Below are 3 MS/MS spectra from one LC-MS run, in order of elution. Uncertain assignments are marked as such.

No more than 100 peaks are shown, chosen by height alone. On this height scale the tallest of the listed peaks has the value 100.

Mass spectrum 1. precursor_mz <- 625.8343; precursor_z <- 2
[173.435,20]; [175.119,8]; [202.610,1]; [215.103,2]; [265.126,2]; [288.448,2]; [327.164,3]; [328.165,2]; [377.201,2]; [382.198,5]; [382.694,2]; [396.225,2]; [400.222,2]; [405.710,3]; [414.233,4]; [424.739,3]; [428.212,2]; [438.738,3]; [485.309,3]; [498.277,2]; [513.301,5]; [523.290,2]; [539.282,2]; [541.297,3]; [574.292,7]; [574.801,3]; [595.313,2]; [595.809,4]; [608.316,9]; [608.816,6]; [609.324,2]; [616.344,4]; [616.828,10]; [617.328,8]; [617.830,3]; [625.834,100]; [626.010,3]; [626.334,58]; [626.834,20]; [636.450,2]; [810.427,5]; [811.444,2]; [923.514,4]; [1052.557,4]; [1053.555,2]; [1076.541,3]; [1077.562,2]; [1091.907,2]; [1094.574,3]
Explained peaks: y1 (175.119); y7²⁺ (377.201); b7²⁺ (382.198); y8²⁺ (405.710); b8²⁺ (438.738); b4 (498.277); y6 (616.344); p-H2O²⁺ (616.828); p-H2O²⁺+i (617.328); p-H2O²⁺+2i (617.830); p²⁺ (625.834); p²⁺+i (626.334); p²⁺+2i (626.834); y8 (810.427); y9 (923.514); y10 (1052.557); y10+i (1053.555); b10 (1076.541)
Suggested sequence: [+42.0106]-REIGHGALAER
Chance of being right: 75%
Observed mass: 1249.654 Da

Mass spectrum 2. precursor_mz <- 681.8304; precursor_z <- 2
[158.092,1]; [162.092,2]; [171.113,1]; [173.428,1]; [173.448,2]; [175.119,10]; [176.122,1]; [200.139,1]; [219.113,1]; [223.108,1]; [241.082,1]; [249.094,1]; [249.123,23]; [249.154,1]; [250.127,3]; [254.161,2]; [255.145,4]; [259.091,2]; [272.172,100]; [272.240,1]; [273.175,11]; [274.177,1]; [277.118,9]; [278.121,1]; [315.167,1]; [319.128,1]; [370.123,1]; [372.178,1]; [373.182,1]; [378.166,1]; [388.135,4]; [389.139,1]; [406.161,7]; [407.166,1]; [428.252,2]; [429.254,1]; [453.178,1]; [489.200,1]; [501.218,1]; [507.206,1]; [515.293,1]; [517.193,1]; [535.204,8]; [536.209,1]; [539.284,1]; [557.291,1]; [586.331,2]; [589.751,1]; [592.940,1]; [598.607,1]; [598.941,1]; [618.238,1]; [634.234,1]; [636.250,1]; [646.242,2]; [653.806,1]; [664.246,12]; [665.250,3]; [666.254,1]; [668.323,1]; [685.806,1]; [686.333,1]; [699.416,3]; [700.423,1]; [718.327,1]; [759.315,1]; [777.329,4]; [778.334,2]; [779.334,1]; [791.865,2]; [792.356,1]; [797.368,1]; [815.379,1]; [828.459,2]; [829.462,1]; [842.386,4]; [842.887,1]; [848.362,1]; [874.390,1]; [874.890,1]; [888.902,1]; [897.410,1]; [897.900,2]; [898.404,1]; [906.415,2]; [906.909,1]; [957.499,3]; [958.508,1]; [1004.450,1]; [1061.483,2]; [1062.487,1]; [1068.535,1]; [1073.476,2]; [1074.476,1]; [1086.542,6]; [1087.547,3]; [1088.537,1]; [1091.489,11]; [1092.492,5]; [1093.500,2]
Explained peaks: y1-NH3 (158.092); y1 (175.119); y1+i (176.122); AK internal (200.139); EE-H2O internal (241.082); a2 (249.123); a2+i (250.127); y2-H2O (254.161); y2-NH3 (255.145); EE internal (259.091); y2 (272.172); y2+i (273.175); y2+2i (274.177); b2 (277.118); b2+i (278.121); AKD internal (315.167); EEE-H2O internal (370.123); EEL internal (372.178); a3 (378.166); EEE internal (388.135); EEE internal+i (389.139); b3 (406.161); b3+i (407.166); LAKD internal (428.252); LAKD internal+i (429.254); EEEL internal (501.218); a4 (507.206); y4 (515.293); b4-H2O (517.193); b4 (535.204); b4+i (536.209); y5 (586.331); a5 (636.250); b5-H2O (646.242); b5 (664.246); b5+i (665.250); b5+2i (666.254); y6 (699.416); y6+i (700.423); b6-H2O (759.315); b6 (777.329); b6+i (778.334); b6+2i (779.334); y7 (828.459); y7+i (829.462); b7 (848.362); y8 (957.499); y8+i (958.508); y9-H2O (1068.535); b9-H2O (1073.476); b9-H2O+i (1074.476); y9 (1086.542); y9+i (1087.547); b9 (1091.489); b9+i (1092.492); b9+2i (1093.500)
Suggested sequence: [+26.0157]-SYEEELAKDPR
Chance of being right: 85%
Monoisotopic mass: 1361.6463 Da
Cleavages seen: 8 of 10
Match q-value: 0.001
Taxon: Escherichia coli
Observed mass: 1361.646 Da

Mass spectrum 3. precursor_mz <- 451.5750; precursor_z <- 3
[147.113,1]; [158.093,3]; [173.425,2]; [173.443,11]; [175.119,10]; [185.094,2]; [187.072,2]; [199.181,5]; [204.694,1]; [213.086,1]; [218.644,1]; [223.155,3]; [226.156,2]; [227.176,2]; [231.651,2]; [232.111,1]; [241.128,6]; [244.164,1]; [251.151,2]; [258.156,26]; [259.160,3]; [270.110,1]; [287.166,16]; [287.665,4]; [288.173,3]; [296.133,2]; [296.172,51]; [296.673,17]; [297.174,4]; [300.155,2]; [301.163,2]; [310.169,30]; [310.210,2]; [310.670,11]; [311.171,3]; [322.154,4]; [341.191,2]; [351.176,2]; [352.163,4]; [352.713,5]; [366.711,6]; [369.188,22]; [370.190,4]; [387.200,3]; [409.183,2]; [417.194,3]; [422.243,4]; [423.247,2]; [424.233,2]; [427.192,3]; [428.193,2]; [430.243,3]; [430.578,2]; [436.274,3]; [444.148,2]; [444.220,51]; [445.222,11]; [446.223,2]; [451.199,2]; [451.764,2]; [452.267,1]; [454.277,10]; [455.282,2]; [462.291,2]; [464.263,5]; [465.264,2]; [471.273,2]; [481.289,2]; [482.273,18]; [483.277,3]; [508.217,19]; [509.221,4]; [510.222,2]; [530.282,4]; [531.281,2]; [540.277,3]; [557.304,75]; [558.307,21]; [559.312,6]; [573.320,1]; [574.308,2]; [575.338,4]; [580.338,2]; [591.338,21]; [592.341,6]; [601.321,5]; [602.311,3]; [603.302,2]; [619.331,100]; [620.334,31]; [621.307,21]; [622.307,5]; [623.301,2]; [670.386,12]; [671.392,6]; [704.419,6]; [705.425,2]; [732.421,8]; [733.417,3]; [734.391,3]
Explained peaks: y1-NH3 (158.093); y1 (175.119); a2 (185.094); GE internal (187.072); IL-CO internal (199.181); b2 (213.086); IH-CO internal (223.155); IL internal (227.176); IH internal (251.151); y2-CH4SO (258.156); y2-CH4SO+i (259.160); LGE internal (300.155); b5-H2O²⁺ (301.163); b5²⁺ (310.169); b5²⁺+i (310.670); b5²⁺+2i (311.171); y2 (322.154); a3 (341.191); b3-H2O (351.176); b3-NH3 (352.163); b6²⁺ (366.711); b3 (369.188); b3+i (370.190); y3-CH4SO (387.200); p-CH4SO³⁺ (430.243); p-CH4SO³⁺+i (430.578); y4-CH4SO (444.220); y4-CH4SO+i (445.222); y4-CH4SO+2i (446.223); a4 (454.277); a4+i (455.282); b4-H2O (464.263); b4-H2O+i (465.264); b4 (482.273); b4+i (483.277); y4 (508.217); y4+i (509.221); y4+2i (510.222); y5-CH4SO (557.304); y5-CH4SO+i (558.307); y5-CH4SO+2i (559.312); a5 (591.338); a5+i (592.341); b5-H2O (601.321); b5-NH3 (602.311); b5 (619.331); b5+i (620.334); y5 (621.307); y5+i (622.307); y6-CH4SO (670.386); y6-CH4SO+i (671.392); a6 (704.419); a6+i (705.425); b6 (732.421); y6 (734.391)
Suggested sequence: [+26.0157]-EGRIHILGEM[+15.9949]R
Chance of being right: 80%
Observed mass: 1351.703 Da

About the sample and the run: Derived from Clostridioides difficile 630. Sample conditions: strain: 630; material: cell lysate; extract: RNA-bait pull-down eluate (streptavidin beads). The proteins had been digested by trypsin. Which instrument and fragmentation? Orbitrap Fusion and HCD.